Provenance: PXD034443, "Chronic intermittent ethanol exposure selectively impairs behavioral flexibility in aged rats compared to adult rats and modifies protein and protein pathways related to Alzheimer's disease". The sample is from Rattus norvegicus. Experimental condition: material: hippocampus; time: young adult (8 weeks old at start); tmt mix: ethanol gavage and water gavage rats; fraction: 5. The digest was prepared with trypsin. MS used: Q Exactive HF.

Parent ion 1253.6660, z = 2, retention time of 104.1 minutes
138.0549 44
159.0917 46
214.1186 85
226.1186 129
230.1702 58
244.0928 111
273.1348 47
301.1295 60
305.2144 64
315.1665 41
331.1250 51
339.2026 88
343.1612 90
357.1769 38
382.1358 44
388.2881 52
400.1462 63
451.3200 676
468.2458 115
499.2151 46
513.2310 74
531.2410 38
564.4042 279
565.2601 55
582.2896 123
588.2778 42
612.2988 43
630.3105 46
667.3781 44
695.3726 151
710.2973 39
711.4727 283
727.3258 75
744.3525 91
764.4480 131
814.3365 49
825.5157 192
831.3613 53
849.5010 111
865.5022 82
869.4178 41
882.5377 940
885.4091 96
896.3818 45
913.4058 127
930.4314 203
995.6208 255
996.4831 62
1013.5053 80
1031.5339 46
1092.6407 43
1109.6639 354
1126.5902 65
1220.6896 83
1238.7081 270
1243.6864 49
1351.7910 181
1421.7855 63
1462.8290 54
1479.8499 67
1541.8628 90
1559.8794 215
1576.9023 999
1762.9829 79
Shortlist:
- VNESSLNWPQLENIGNFIK[+304.2071] (99%)
Molecular formula: C107[13C]7H177N27[15N]2O34
Intensity explained: 82%
Precursor neutral mass: 2505.317 Da
Fragment annotation: 451.3200 [y1], 564.4042 [y2], 711.4727 [y3], 825.5157 [y4], 882.5377 [y5], 995.6208 [y6], 1109.6639 [y7], 1238.7081 [y8], 1351.7910 [y9], 1479.8499 [y10], 1576.9023 [y11], 1762.9829 [y12], 214.1186 [b2], 343.1612 [b3], 630.3105 [b6], 744.3525 [b7], 930.4314 [b8], 865.5022 [y5-NH3], 1092.6407 [y7-NH3], 1220.6896 [y8-H2O], 1462.8290 [y10-NH3], 1559.8794 [y11-NH3], 499.2151 [b5-H2O], 612.2988 [b6-H2O], 727.3258 [b7-NH3], 913.4058 [b8-NH3], 315.1665 [a3], 226.1186 [int. PQ], 244.0928 [int. NE], 273.1348 [int. NW-CO], 301.1295 [int. NW], 331.1250 [int. NES], 339.2026 [int. PQL], 357.1769 [int. LEN], 468.2458 [int. PQLE], 582.2896 [int. PQLEN], 695.3726 [int. PQLENI], 159.0917 [imm(W)], 305.2144 [cleaved tag]